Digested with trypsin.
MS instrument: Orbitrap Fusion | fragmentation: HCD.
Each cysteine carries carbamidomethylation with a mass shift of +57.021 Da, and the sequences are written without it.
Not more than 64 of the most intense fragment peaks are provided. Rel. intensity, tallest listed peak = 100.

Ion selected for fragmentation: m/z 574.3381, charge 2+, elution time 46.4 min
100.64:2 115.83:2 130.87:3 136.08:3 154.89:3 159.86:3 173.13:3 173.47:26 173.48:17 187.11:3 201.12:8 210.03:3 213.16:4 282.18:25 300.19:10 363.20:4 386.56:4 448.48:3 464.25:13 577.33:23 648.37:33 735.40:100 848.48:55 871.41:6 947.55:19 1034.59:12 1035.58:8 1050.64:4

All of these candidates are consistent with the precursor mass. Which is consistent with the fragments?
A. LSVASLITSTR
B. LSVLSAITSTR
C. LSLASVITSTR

B
The matched b and y ions number 8 for A, 10 for B and 6 for C.

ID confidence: 99%
Peak assignments: 173.13 (a2); 187.11 (internal SV); 201.12 (b2); 213.16 (internal VL); 282.18 (b3-H2O); 300.19 (b3); 363.20 (y3); 464.25 (y4); 577.33 (y5); 648.37 (y6); 735.40 (y7); 848.48 (y8); 947.55 (y9); 1034.59 (y10)